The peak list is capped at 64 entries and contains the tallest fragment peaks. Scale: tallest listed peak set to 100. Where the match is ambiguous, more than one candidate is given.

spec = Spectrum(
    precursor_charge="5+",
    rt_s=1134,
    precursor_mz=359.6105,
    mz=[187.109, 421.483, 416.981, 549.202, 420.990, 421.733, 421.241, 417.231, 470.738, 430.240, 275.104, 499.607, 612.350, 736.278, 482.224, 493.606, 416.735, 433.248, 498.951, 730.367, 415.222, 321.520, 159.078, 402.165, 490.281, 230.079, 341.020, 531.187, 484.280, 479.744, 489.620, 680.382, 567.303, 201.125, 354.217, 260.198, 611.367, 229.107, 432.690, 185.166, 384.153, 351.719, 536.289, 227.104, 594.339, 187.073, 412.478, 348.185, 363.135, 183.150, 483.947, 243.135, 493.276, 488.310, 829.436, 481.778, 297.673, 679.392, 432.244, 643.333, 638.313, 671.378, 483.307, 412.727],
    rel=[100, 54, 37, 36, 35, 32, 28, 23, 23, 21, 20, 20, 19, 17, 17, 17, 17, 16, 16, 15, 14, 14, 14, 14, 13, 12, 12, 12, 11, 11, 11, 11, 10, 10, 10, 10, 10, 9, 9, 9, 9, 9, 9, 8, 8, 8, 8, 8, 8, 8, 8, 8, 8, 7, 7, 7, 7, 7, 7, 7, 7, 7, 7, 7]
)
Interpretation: IQRTPKIQVYSRHPA (prob. 90%)
Modifications: none
Formula: C80H132N26O21
Calculated monoisotopic mass: 1793.0060 Da
Explained intensity: 19%
Taxon: Homo sapiens
Order taken from the database: I1-Q8, S11-H13, P14-A15
Annotation: 187.109: y2, 354.217: b6-NH3^2, 415.222: y7^2, 470.738: y8-NH3^2, 567.303: y5, 730.367: y6, 829.436: y7

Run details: The material is from Homo sapiens. No enzymatic digestion preceded the measurement of these peptides. The instrument was Q Exactive, and the fragmentation method was HCD.